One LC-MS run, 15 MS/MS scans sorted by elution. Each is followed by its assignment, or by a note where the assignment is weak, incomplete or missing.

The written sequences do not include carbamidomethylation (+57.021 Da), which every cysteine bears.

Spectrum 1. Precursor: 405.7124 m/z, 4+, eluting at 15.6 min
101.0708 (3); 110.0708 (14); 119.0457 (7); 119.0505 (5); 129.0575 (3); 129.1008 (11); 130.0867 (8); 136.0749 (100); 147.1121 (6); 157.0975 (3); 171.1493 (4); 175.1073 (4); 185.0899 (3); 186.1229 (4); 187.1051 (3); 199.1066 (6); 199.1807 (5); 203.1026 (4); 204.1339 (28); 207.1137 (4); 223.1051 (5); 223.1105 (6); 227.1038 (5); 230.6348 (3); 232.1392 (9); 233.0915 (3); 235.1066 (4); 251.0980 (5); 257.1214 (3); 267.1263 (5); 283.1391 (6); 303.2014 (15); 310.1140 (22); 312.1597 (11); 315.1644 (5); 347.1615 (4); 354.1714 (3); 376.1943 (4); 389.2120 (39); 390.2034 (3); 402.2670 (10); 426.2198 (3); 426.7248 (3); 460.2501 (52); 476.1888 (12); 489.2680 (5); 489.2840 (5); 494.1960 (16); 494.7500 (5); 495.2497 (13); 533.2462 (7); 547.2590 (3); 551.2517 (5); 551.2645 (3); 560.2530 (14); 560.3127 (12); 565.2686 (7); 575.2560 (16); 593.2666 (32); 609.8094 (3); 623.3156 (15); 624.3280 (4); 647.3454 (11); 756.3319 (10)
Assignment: TTEKYHGGSSAVVVGK - 90%
PTMs: none
Explained intensity: 49%
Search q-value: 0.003
Matched peaks:
147.1121,y1
204.1339,y2
303.2014,y3
402.2670,y4
203.1026,b2
460.2501,b4
623.3156,b5
312.1597,b5^2+
560.2530,b11^2+
609.8094,b12^2+
129.1008,y1-H2O
130.0867,y1-NH3
186.1229,y2-H2O
187.1051,y2-NH3
185.0899,b2-H2O
551.2517,b11-H2O^2+
175.1073,a2
157.0975,internal VG
110.0708,immonium H
136.0749,immonium Y
624.3280,b5 isotope

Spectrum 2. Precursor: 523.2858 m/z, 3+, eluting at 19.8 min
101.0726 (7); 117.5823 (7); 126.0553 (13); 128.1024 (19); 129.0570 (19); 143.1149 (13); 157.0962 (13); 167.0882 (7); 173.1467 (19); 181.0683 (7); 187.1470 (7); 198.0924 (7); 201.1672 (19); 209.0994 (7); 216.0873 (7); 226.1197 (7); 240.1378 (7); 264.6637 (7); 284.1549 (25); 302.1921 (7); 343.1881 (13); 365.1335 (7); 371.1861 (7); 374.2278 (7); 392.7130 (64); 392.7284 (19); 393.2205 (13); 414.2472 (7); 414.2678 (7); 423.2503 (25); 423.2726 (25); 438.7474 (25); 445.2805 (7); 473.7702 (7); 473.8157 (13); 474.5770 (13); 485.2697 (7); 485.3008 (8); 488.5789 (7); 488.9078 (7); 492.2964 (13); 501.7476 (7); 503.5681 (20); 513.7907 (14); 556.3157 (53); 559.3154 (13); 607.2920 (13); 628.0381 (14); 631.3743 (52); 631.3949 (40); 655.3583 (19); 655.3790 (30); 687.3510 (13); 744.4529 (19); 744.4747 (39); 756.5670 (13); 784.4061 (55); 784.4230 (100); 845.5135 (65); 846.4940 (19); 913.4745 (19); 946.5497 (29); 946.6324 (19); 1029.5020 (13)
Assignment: IRSQAVEPQNAGLGK - 90%
PTMs: none
Explained intensity: 28%
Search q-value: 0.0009
Matched peaks:
374.2278,y4
445.2805,y5
559.3154,y6
687.3510,y7
913.4745,y9
485.2697,b4
556.3157,b5
655.3790,b6
784.4230,b7
392.7130,b7^2+
101.0726,immonium Q
393.2205,b7^2+ isotope

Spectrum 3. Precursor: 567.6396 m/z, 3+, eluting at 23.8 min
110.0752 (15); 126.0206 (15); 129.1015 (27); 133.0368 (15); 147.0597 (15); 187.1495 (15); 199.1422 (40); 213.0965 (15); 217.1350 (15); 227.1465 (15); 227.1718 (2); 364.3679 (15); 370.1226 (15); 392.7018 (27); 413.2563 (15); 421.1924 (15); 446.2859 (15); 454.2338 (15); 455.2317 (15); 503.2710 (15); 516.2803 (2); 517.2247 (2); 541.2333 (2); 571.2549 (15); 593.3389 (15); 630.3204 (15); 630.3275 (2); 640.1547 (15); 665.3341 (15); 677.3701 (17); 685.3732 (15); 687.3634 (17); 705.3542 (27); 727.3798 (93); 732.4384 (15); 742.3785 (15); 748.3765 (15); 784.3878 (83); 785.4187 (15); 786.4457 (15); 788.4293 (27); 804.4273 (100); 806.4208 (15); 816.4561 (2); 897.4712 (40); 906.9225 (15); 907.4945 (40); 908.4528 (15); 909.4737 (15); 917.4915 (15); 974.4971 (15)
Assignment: GKTM[Oxidation]SLAVIGPNANSPK - 90%
PTMs: oxidation on M4
Explained intensity: 50%
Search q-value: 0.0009
Matched peaks:
516.2803,y5
630.3204,y6
727.3798,y7
784.3878,y8
392.7018,y8^2+
897.4712,y9
705.3542,b7
804.4273,b8
917.4915,b9
974.4971,b10
593.3389,b12^2+
129.1015,y1-H2O
227.1465,y2-NH3
687.3634,b7-H2O
786.4457,b8-H2O
677.3701,b14-NH3^2+

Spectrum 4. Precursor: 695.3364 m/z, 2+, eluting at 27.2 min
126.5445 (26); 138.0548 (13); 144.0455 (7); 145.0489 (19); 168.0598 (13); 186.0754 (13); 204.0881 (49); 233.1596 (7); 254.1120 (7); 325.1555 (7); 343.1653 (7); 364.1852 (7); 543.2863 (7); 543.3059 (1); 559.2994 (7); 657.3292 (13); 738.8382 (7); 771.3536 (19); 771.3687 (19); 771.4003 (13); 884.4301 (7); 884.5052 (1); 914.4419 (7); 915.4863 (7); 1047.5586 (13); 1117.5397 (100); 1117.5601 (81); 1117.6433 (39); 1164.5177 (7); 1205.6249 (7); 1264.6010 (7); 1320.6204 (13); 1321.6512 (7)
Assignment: SPSAYLNNPAAER - 90%
PTMs: none
Explained intensity: 16%
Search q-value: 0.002
Matched peaks:
543.2863,y5
657.3292,y6
771.3687,y7
884.4301,y8
1047.5586,y9
1205.6249,y11
343.1653,b4
254.1120,b3-H2O
325.1555,b4-H2O

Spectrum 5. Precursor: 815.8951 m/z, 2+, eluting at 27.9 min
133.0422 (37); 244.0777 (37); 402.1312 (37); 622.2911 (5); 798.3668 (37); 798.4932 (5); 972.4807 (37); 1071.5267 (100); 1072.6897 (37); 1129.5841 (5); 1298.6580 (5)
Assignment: CTANIVGQCPNQLR - 60%
Matched peaks:
972.4807,y8
1071.5267,y9
1298.6580,y11
244.0777,b2-H2O
133.0422,a1

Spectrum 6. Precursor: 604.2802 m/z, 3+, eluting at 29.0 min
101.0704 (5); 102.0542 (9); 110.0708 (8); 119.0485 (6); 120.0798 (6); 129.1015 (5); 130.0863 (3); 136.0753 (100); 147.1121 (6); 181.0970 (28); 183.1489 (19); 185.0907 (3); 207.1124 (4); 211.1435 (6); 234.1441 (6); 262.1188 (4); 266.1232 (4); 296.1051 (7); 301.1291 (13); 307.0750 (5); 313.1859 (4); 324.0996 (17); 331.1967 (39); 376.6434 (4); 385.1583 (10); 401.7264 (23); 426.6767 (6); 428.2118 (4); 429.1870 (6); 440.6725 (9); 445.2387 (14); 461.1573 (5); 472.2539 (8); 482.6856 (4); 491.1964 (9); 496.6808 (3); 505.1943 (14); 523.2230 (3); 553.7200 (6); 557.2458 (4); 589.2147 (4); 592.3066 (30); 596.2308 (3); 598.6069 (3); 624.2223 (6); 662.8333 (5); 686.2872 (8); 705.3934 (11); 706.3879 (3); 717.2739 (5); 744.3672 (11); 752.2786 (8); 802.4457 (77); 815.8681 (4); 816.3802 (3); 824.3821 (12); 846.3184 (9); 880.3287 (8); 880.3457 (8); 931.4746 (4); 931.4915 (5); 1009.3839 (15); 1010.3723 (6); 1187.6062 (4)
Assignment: YCYHQQEPIFNPSK - 99%
PTMs: only the fixed ones
Explained intensity: 85%
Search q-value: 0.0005
Matched peaks:
147.1121,y1
234.1441,y2
331.1967,y3
445.2387,y4
592.3066,y5
705.3934,y6
802.4457,y7
401.7264,y7^2+
931.4915,y8
1187.6062,y10
662.8333,y11^2+
744.3672,y12^2+
824.3821,y13^2+
324.0996,b2
624.2223,b4
752.2786,b5
376.6434,b5^2+
880.3457,b6
440.6725,b6^2+
1009.3839,b7
505.1943,b7^2+
553.7200,b8^2+
129.1015,y1-H2O
130.0863,y1-NH3
313.1859,y3-H2O
428.2118,y4-NH3
815.8681,y13-NH3^2+
496.6808,b7-NH3^2+
296.1051,a2
596.2308,a4
598.6069,precursor-NH3^3+
183.1489,internal PI-CO
185.0907,internal PS
211.1435,internal PI
262.1188,internal FN
266.1232,internal HQ
301.1291,internal YH
429.1870,internal YHQ
461.1573,internal CYH
472.2539,internal PIFN
523.2230,internal HQQE
557.2458,internal YHQQ
589.2147,internal CYHQ
101.0704,immonium Q
102.0542,immonium E
110.0708,immonium H
120.0798,immonium F
136.0753,immonium Y
706.3879,y6 isotope
816.3802,y13-NH3^2+ isotope
1010.3723,b7 isotope

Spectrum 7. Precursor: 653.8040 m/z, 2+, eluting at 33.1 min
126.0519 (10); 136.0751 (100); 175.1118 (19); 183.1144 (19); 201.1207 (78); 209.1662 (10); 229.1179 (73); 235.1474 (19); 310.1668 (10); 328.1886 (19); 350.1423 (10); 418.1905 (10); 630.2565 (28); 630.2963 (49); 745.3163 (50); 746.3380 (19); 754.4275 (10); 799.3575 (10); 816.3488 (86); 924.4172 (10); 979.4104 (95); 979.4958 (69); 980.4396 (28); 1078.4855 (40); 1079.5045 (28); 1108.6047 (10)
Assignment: EVVYADYYER - 99%
PTMs: none
Explained intensity: 68%
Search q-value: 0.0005
Matched peaks:
630.2963,y4
745.3163,y5
816.3488,y6
979.4104,y7
1078.4855,y8
229.1179,b2
328.1886,b3
201.1207,a2
136.0751,immonium Y
1079.5045,y8 isotope

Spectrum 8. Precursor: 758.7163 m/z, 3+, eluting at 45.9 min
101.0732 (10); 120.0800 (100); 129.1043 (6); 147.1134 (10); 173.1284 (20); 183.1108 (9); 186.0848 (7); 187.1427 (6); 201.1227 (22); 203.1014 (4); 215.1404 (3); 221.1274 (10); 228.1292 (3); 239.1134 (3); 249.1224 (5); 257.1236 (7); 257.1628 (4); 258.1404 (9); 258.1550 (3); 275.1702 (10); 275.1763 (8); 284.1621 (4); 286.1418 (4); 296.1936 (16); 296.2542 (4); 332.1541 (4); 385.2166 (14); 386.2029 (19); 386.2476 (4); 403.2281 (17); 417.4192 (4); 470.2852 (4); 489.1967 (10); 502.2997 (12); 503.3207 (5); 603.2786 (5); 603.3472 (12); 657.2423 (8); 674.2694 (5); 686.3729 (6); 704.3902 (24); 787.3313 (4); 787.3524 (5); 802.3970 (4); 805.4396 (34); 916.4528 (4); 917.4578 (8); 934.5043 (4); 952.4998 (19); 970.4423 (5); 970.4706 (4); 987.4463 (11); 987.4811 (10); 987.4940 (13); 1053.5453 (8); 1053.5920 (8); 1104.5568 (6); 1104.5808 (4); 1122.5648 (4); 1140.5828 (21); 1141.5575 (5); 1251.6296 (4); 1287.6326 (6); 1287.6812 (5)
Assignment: VTISSENANAFSTFTTTVQQK - 99%
PTMs: none
Explained intensity: 76%
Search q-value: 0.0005
Matched peaks:
147.1134,y1
275.1702,y2
403.2281,y3
502.2997,y4
603.3472,y5
704.3902,y6
805.4396,y7
952.4998,y8
1053.5453,y9
1140.5828,y10
1287.6812,y11
201.1227,b2
802.3970,b8
916.4528,b9
987.4811,b10
129.1043,y1-H2O
257.1628,y2-H2O
258.1404,y2-NH3
385.2166,y3-H2O
386.2029,y3-NH3
686.3729,y6-H2O
934.5043,y8-H2O
1122.5648,y10-H2O
183.1108,b2-H2O
296.1936,b3-H2O
970.4423,b10-NH3
173.1284,a2
186.0848,internal NA
187.1427,internal TI-CO
203.1014,internal TT
215.1404,internal TI
221.1274,internal TF-CO
228.1292,internal VQ
249.1224,internal TF
257.1236,internal QQ
101.0732,immonium Q
120.0800,immonium F

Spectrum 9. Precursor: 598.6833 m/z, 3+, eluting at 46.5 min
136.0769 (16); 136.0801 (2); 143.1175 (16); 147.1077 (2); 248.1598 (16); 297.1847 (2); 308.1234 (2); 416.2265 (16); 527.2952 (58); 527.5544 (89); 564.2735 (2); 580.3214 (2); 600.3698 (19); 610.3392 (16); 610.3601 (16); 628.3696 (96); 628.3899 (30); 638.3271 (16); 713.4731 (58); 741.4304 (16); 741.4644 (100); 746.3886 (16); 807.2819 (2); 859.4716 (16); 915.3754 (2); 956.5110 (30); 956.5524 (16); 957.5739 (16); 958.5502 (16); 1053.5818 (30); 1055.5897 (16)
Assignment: RIGLTSLPPLGCLPATK - 90%
PTMs: only the fixed ones
Explained intensity: 60%
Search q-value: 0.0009
Matched peaks:
147.1077,y1
248.1598,y2
746.3886,y7
859.4716,y8
956.5110,y9
1053.5818,y10
527.2952,y10^2+
628.3696,b6
741.4644,b7
610.3601,b6-H2O
713.4731,a7
638.3271,internal PPLGCL

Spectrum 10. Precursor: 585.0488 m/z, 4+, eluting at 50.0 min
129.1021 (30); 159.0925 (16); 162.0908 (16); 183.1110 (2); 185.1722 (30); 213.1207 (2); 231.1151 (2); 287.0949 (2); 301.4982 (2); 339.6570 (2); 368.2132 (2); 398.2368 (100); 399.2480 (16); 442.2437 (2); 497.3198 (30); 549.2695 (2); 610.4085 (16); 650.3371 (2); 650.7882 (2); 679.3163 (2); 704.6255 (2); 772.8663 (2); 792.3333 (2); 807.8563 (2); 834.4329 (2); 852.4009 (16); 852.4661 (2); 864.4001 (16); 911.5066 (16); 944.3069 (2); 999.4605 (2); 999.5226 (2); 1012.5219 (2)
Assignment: SAIDHLSQFADDGGAELIVPPGK - 90%
PTMs: none
Explained intensity: 62%
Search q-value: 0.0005
Matched peaks:
398.2368,y4
497.3198,y5
610.4085,y6
852.4009,b8
999.4605,b9
650.7882,b12^2+
679.3163,b13^2+
807.8563,b16^2+
864.4001,b17^2+
129.1021,y1-H2O
834.4329,b8-H2O

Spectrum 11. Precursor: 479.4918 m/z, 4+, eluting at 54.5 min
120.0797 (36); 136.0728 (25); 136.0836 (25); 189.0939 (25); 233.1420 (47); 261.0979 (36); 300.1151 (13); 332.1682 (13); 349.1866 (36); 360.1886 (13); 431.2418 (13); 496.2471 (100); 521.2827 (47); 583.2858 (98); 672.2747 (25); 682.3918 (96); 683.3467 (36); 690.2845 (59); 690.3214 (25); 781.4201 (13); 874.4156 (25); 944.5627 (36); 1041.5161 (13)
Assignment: STEVSDALAPYVVSFSSR - 90%
PTMs: none
Explained intensity: 63%
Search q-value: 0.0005
Matched peaks:
349.1866,y3
496.2471,y4
583.2858,y5
781.4201,y7
1041.5161,y9
521.2827,y9^2+
189.0939,b2
690.2845,b7
874.4156,b9
332.1682,y3-NH3
300.1151,b3-H2O
672.2747,b7-H2O
360.1886,internal PYV
120.0797,immonium F
136.0728,immonium Y

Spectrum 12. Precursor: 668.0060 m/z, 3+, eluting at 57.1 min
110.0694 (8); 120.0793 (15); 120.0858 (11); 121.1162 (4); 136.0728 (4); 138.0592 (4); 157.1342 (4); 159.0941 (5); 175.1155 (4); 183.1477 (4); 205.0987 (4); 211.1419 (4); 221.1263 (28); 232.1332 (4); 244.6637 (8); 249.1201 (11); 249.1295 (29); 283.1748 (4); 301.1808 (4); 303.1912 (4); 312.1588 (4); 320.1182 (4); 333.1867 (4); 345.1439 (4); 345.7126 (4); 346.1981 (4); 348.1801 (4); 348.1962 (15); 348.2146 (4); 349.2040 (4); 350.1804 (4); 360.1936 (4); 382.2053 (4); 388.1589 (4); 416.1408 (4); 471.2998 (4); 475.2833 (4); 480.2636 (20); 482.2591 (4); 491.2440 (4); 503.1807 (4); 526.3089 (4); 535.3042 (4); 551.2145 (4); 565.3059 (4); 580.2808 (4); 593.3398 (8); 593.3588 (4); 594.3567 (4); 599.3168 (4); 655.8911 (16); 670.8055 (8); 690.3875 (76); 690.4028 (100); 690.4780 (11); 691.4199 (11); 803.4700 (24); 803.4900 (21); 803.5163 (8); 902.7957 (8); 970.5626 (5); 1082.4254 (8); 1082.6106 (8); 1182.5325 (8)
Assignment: TFVYSGDQDSVIPLFGTR - 90%
PTMs: none
Explained intensity: 39%
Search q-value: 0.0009
Matched peaks:
175.1155,y1
333.1867,y3
480.2636,y4
593.3398,y5
690.3875,y6
345.7126,y6^2+
803.4700,y7
249.1201,b2
348.1962,b3
580.2808,b5-H2O
1082.4254,b10-H2O
1182.5325,b11-NH3
221.1263,a2
416.1408,internal GDQD
471.2998,internal IPLF
120.0793,immonium F
136.0728,immonium Y
349.2040,b3 isotope

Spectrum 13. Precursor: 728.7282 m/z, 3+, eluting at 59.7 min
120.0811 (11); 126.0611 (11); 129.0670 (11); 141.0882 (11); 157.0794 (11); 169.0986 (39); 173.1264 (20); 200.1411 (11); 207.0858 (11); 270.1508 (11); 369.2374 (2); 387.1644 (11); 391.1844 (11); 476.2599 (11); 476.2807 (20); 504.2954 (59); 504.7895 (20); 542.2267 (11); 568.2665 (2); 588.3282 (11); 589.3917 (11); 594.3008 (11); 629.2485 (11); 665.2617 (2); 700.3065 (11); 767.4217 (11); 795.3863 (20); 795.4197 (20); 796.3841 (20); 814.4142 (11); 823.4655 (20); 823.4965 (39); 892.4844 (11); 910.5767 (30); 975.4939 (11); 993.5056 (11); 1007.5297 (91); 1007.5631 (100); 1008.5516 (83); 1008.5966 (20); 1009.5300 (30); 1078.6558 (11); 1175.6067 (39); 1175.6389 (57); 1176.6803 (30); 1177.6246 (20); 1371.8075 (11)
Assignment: ASINAQDLPVPAPSSFLSLTR - 90%
PTMs: none
Explained intensity: 47%
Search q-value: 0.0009
Matched peaks:
476.2807,y4
823.4655,y7
1007.5631,y9
504.2954,y9^2+
1175.6389,y11
588.3282,y11^2+
1371.8075,y13
700.3065,b7
1009.5300,b10
1177.6246,b12
568.2665,b6-NH3
795.3863,b8-H2O
796.3841,b8-NH3
120.0811,immonium F
504.7895,y9^2+ isotope
1008.5516,y9 isotope

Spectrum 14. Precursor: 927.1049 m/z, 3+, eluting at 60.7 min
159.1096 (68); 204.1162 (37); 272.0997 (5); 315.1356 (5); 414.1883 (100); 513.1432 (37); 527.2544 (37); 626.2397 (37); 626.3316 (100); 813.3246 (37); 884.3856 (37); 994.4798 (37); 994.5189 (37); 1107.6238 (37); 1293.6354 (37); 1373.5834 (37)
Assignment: FHELVPVDGLWIDMNEASNFCTGK - 90%
PTMs: only the fixed ones
Explained intensity: 67%
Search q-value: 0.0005
Matched peaks:
813.3246,y7
884.3856,y8
1373.5834,y12
414.1883,b3
527.2544,b4
626.3316,b5
994.4798,b9
1107.6238,b10
1293.6354,b11

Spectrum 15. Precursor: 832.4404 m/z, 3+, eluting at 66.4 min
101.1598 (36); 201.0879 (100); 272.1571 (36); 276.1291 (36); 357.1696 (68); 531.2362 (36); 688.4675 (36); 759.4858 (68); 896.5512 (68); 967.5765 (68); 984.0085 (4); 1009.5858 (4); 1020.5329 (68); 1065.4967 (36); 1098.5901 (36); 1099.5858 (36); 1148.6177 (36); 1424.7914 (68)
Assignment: AEVGVGPFQWSEQLAHATSLLVR - 90%
PTMs: none
Explained intensity: 69%
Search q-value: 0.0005
Matched peaks:
759.4858,y7
896.5512,y8
967.5765,y9
1424.7914,y13
1020.5329,y18^2+
1098.5901,y20^2+
201.0879,b2
357.1696,b4
272.1571,a3

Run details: The sample was prepared from Vitis vinifera. The study optimises a vacuum-infiltration-centrifugation method to extract apoplastic fluid from grapevine leaves for simultaneous proteome and metabolome profiling. Two cultivars, Trincadeira and Regent, were sampled from clonal plants. Proteins were fractionated by 1D gel and digested in-gel. Apoplastic fluid from vacuum-infiltrated leaves; proteins precipitated with ammonium acetate in methanol, separated by 1D gel into two fractions, in-gel trypsin digestion; nanoLC425 Eksigent coupled to a TripleTOF 6600, search against NCBI Vitis vinifera. Digestion was done with trypsin. The experiment used TripleTOF 6600 as its mass spectrometer.